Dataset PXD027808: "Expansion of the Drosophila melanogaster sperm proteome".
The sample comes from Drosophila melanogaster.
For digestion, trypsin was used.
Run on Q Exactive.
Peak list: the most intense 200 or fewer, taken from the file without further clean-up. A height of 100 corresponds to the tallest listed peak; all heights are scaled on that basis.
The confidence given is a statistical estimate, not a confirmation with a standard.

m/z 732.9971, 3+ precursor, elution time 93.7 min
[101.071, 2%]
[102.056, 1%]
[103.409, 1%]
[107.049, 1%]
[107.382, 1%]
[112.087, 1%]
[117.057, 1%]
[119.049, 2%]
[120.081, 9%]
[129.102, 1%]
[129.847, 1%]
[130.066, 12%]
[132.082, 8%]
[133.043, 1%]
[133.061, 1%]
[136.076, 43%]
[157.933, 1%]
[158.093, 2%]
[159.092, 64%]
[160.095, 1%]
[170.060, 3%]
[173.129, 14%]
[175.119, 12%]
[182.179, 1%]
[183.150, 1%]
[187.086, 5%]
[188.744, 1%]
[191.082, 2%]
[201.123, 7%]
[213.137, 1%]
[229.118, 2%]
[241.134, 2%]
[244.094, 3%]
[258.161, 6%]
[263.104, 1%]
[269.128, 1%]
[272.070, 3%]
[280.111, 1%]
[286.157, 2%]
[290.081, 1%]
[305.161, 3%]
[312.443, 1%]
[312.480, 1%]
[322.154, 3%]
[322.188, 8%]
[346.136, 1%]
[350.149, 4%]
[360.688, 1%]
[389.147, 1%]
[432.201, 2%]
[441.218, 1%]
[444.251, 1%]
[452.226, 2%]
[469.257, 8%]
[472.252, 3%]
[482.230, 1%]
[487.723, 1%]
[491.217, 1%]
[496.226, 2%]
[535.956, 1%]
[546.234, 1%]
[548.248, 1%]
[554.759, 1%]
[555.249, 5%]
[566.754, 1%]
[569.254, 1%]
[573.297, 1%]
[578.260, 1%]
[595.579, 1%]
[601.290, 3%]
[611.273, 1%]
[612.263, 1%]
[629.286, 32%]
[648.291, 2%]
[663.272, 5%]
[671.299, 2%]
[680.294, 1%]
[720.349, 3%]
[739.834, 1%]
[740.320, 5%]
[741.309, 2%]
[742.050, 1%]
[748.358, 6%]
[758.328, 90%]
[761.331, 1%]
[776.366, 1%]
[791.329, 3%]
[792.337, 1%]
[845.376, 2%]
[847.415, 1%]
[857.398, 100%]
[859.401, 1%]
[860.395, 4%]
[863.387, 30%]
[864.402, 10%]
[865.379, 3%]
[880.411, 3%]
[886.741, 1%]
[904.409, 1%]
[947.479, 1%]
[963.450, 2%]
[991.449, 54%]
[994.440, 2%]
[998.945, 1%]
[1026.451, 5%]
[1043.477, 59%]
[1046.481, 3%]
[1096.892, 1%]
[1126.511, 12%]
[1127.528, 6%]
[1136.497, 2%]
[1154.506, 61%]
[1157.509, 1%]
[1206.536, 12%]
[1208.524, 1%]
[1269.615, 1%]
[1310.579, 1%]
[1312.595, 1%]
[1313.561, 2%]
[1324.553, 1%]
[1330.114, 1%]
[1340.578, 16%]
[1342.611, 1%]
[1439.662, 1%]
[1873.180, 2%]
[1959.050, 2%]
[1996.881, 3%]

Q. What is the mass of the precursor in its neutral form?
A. 2195.969 Da, where the mass equals 3 times (m/z − 1.00728).

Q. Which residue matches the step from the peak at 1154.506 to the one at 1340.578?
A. Between the peaks lies a gap of 186.072, matching tryptophan (W), for which the residue mass is 186.079.

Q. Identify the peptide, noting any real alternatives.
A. SLDREFDQYWVEC(+57.02)FFR [99%]

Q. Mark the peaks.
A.
- immonium Q, 101.071
- immonium E, 102.056
- immonium R-NH3, 112.087
- immonium F, 120.081
- immonium C(cam), 133.043
- immonium Y, 136.076
- y1-NH3, 158.093
- immonium W, 159.092
- immonium W M+1, 160.095
- a2, 173.129
- y1, 175.119
- b2, 201.123
- internal-LD, 229.118
- internal-DQ, 244.094
- internal-WV-CO, 258.161
- internal-FD, 263.104
- internal-EC(+57.02)-H2O, 272.070
- internal-WV, 286.157
- internal-EC(+57.02), 290.081
- y2-NH3, 305.161
- internal-YW-CO, 322.154
- y2, 322.188
- internal-YW, 350.149
- internal-VEC(+57.02), 389.147
- b7²⁺, 432.201
- y3-NH3, 452.226
- y3, 469.257
- b4, 472.252
- b8²⁺, 496.226
- internal-DREF, 548.248
- a5, 573.297
- internal-YWVE, 578.260
- b5, 601.290
- y4-H2O, 611.273
- y4-NH3, 612.263
- y4, 629.286
- y5-H2O, 740.320
- y5-NH3, 741.309
- b6, 748.358
- y5, 758.328
- b7-H2O, 845.376
- y6, 857.398
- b7, 863.387
- a8, 963.450
- b8, 991.449
- y14²⁺, 998.945
- y7-NH3, 1026.451
- y7, 1043.477
- y15-H2O²⁺, 1046.481
- a9, 1126.511
- b9-H2O, 1136.497
- b9, 1154.506
- y8, 1206.536
- a10, 1312.595
- b10, 1340.578
- b11, 1439.662
- y14, 1996.881

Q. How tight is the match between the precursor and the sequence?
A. The mass error is -1.8 ppm, as the calculated m/z is 732.9984.